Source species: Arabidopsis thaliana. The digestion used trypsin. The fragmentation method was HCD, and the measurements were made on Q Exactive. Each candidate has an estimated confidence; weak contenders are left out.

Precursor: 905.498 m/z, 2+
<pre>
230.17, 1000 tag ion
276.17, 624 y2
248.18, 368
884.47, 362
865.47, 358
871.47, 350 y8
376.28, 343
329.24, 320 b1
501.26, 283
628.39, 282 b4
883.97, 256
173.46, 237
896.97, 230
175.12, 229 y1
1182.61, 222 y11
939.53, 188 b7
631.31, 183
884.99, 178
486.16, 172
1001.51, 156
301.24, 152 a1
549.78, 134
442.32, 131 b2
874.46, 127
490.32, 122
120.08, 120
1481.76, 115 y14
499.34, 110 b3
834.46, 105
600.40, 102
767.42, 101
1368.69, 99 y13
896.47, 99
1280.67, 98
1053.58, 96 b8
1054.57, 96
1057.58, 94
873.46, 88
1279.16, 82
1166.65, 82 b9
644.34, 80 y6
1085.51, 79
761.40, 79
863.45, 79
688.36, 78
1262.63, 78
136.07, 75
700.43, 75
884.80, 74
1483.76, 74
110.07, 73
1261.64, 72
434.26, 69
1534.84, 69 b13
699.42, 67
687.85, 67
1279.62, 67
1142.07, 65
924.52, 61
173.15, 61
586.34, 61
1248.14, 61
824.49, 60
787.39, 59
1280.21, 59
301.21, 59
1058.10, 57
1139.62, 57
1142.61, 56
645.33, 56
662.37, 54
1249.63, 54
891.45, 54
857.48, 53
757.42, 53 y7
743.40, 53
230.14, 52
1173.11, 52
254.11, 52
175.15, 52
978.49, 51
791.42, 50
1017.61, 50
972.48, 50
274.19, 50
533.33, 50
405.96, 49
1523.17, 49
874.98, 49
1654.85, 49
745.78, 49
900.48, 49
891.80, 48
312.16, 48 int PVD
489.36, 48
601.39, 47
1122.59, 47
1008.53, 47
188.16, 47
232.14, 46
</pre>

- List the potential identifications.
  (+229.16)-VLGEPVDNLGPVDTR
ID confidence: secure, 99%

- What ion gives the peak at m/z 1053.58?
  The ion observed at m/z 1053.58 is b8. It represents the first 8 residues (VLGEPVDN), charge 1+.

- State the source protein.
  ATP synthase subunit beta, chloroplastic (atpB, P19366), residues 113 to 127.